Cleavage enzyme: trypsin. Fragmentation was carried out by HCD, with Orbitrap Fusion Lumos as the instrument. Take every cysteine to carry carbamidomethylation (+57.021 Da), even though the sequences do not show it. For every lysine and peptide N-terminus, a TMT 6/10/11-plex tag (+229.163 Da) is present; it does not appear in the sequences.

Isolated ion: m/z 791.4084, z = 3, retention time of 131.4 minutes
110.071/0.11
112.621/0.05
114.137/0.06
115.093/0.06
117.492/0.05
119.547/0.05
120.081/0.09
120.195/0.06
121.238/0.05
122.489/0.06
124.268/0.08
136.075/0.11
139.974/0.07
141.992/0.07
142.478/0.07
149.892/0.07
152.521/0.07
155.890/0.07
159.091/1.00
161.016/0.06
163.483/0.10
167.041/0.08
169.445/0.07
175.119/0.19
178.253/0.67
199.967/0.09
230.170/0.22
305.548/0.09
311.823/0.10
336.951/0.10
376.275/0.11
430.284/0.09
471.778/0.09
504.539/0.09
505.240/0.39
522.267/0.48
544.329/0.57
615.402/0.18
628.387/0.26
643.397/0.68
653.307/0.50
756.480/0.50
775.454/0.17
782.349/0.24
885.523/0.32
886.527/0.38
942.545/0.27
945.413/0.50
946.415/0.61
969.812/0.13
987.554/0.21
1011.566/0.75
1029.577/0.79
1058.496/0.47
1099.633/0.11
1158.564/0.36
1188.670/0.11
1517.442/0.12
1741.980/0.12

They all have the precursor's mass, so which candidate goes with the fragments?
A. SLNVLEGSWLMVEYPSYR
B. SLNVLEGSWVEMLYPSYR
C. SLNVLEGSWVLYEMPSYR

Option C, SLNVLEGSWVLYEMPSYR. Matched b and y ions: 9 for A, 10 for B and 13 for C.

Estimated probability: 0.99
Fragment assignments:
| m/z | ion |
|---|---|
| 159.091 | imm(W) |
| 1029.577 | b8 |
| 1011.566 | b8-H2O |
| 643.397 | b4 |
| 544.329 | b3 |
| 945.413 | y7 |
| 756.480 | b5 |
| 653.307 | y5 |
| 522.267 | y4 |
| 1058.496 | y8 |
| 505.240 | y4-NH3 |
| 885.523 | b6 |
| 942.545 | b7 |
| 782.349 | y6 |
| 230.170 | whole tag |
| 175.119 | y1 |
| 615.402 | a4 |
| 136.075 | imm(Y) |
| 430.284 | b2 |